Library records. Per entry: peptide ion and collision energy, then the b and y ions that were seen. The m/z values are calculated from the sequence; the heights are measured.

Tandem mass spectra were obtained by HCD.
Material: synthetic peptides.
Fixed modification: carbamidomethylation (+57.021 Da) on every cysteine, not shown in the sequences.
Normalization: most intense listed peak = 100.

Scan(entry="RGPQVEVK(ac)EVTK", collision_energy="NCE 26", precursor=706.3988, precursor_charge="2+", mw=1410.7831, peak_list=[(147.113, 30, "y1"), (248.160, 74, "y2"), (347.229, 40, "y3"), (468.767, 35, "b8²⁺"), (476.271, 11, "y4"), (533.288, 42, "b9²⁺"), (582.822, 10, "b10²⁺"), (633.346, 53, "b11²⁺"), (646.377, 11, "y5"), (667.352, 21, "b6"), (745.445, 18, "y6"), (766.421, 39, "b7"), (936.526, 35, "b8"), (1065.569, 100, "b9"), (1164.637, 97, "b10"), (1255.689, 8, "y11"), (1265.685, 56, "b11")])

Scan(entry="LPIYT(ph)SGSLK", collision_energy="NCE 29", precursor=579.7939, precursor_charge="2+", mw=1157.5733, peak_list=[(147.113, 5, "y1"), (211.144, 24, "b2"), (260.197, 2, "y2"), (324.228, 4, "b3"), (347.229, 2, "y3"), (404.250, 2, "y4"), (487.292, 2, "b4"), (491.282, 8, "y5"), (523.252, 100, "y9²⁺"), (672.296, 3, "y6"), (835.360, 15, "y7"), (948.444, 16, "y8"), (1045.497, 10, "y9")])

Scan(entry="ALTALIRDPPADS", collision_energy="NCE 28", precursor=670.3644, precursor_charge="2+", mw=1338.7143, peak_list=[(106.050, 8, "y1"), (185.128, 60, "b2"), (221.077, 37, "y2"), (286.176, 54, "b3"), (357.213, 51, "b4"), (389.167, 45, "y4"), (427.758, 2, "b8²⁺"), (470.297, 42, "b5"), (476.285, 8, "b9²⁺"), (486.219, 98, "y5"), (492.261, 6, "y9²⁺"), (524.811, 8, "b10²⁺"), (527.780, 2, "y10²⁺"), (560.330, 5, "b11²⁺"), (578.304, 11, "y11²⁺"), (583.381, 7, "b6"), (601.246, 25, "y6"), (617.843, 5, "b12²⁺"), (739.482, 49, "b7"), (757.348, 67, "y7"), (854.509, 76, "b8"), (870.432, 100, "y8"), (951.562, 21, "b9"), (983.516, 57, "y9"), (1054.553, 44, "y10"), (1119.652, 23, "b11"), (1155.600, 52, "y11"), (1234.679, 4, "b12")])

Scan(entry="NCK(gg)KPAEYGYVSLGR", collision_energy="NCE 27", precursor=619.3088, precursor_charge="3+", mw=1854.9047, peak_list=[(175.119, 4, "y1"), (232.140, 8, "y2"), (266.166, 4, "y5²⁺"), (275.081, 23, "b2"), (345.224, 12, "y3"), (347.698, 5, "y6²⁺"), (407.205, 3, "b6²⁺"), (432.257, 91, "y4"), (457.740, 10, "y8²⁺"), (471.727, 13, "b7²⁺"), (517.219, 14, "b3"), (531.325, 83, "y5"), (553.258, 18, "b8²⁺"), (581.769, 12, "b9²⁺"), (606.306, 17, "y11²⁺"), (645.314, 5, "b4"), (663.301, 18, "b10²⁺"), (670.354, 27, "y12²⁺"), (694.388, 41, "y6"), (712.835, 8, "b11²⁺"), (751.410, 100, "y7"), (756.351, 3, "b12²⁺"), (791.423, 39, "y13²⁺"), (813.404, 6, "b6"), (871.438, 14, "y14²⁺"), (914.473, 44, "y8"), (942.446, 12, "b7"), (1043.516, 14, "y9"), (1105.510, 3, "b8"), (1114.553, 3, "y10"), (1162.531, 4, "b9"), (1211.605, 16, "y11"), (1325.594, 2, "b10")])

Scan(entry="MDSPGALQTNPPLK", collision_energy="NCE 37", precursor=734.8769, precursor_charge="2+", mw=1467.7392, peak_list=[(147.113, 11, "y1"), (247.075, 20, "b2"), (260.197, 5, "y2"), (334.107, 8, "b3"), (357.250, 17, "y3"), (454.302, 100, "y4"), (559.218, 1, "b6"), (568.345, 22, "y5"), (669.393, 15, "y6"), (797.452, 13, "y7"), (910.536, 15, "y8"), (981.573, 7, "y9"), (1038.594, 17, "y10"), (1135.647, 8, "y11")])